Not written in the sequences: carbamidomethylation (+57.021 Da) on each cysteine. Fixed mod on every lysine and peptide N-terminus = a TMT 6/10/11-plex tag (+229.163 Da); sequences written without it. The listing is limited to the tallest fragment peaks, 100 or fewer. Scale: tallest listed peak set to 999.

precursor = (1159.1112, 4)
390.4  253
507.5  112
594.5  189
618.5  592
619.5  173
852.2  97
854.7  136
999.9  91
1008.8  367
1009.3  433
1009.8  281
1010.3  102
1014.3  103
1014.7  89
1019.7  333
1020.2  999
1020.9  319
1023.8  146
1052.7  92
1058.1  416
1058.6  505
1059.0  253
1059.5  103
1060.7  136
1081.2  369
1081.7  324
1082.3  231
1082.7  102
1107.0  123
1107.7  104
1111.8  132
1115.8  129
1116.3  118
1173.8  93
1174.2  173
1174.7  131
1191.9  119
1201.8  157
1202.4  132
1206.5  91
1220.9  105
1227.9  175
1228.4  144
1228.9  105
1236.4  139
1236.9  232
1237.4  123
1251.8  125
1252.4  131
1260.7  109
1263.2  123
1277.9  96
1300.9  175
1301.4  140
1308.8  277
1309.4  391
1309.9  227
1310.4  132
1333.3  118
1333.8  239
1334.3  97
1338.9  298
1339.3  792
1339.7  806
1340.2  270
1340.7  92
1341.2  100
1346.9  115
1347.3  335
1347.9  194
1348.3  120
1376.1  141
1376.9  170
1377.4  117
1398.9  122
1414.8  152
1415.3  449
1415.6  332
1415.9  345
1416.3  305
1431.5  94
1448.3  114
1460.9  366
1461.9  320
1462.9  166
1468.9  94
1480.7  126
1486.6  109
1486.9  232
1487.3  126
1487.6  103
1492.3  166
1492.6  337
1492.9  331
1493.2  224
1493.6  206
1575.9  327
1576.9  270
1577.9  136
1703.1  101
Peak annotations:
- 1020.2: y23+++
- 1339.3: b29+++
- 618.5: y5
- 1058.6: y24+++
- 1415.3: b31+++
- 1309.4: b18++
- 1081.2: b14++
- 1008.8: y16++
- 1460.9: b10
- 1347.3: y31+++
- 1575.9: b11
- 1461.9: b10 13C
- 1576.9: b11 13C
- 390.4: y3
- 1236.9: y20++
- 594.5: b3
- 619.5: y5 13C
- 1023.8: b13++
- 854.7: b5
- 1060.7: y9
- 1202.4: b16++
- 1115.8: y18++
- 1251.8: b17++
- 507.5: b2
- 1260.7: y29+++
- 1703.1: y13
- 852.2: y13++
Peptide candidates:
1. NYSPYYNTIDDLKDQ[Deamidated]IVDLTVGNNKTLLDIDNTR at M+1 (possible, 45%)
2. NYSPYYNTIDDLKDQIVDLTVGN[Deamidated]NKTLLDIDNTR at M+1 (possible, 40%)
3. none of these (unlikely, 15%)
Protein's organism: Homo sapiens
Precursor neutral mass: 4632.416 Da (M+1 peak)

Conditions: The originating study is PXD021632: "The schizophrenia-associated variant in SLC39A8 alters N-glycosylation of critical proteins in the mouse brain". The biological material was derived from Mus musculus. Sample conditions: material: cerebral cortex; time: adult; extract: N-glycopeptides (HILIC and multi-lectin enrichment, PNGase F deglycosylated); fraction: 13. The digesting enzyme was trypsin. Run on Orbitrap Fusion Lumos, fragmented with CID. Low-resolution MS/MS; allow 0.5 m/z on fragment masses.